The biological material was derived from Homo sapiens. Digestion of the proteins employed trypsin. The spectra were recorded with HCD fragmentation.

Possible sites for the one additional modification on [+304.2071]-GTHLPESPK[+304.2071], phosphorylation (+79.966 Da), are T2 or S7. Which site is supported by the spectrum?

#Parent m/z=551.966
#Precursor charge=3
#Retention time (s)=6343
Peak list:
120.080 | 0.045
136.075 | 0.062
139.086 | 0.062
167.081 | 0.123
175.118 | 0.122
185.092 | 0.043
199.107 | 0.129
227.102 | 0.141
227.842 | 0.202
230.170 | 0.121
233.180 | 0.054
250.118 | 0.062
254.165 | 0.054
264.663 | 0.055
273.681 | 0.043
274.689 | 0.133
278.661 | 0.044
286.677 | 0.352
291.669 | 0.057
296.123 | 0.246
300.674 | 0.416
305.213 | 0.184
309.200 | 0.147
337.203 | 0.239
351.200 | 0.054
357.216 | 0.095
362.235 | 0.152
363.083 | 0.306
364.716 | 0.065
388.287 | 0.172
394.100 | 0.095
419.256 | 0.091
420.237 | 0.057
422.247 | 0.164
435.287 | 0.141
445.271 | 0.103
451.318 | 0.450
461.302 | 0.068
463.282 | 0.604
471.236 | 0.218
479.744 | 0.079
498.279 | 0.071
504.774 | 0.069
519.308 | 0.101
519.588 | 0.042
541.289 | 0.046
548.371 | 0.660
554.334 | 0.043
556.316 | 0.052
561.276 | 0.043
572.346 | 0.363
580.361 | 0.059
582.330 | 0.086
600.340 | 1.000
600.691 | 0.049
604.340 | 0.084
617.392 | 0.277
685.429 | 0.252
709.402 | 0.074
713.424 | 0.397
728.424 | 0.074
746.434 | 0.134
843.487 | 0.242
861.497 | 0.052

The site turns out to be S7: [+304.2071]-GTHLPES[+79.9663]PK[+304.2071]. Ion evidence (b3^2+ at 300.674, b2 at 463.282 and b3 at 600.340) fits S7, not T2.

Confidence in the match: 0.99
Peak assignments: int. PE-CO 199.107; int. PE 227.102; y2^2+ 274.689; b3-H2O^2+ 291.669; b3^2+ 300.674; cleaved tag 305.213; y3-H3PO4^2+ 309.200; b4^2+ 357.216; b1 362.235; int. PES[+79.9663] 394.100; y5-H3PO4^2+ 422.247; a2 435.287; b2-H2O 445.271; y1 451.318; b2 463.282; y5^2+ 471.236; b7-H3PO4^2+ 504.774; precursor-H3PO4^3+ 519.308; y2 548.371; a3 572.346; b3-H2O 582.330; b3 600.340; y3-H3PO4 617.392; a4 685.429; b4 713.424; y4-H3PO4 746.434; y5-H3PO4 843.487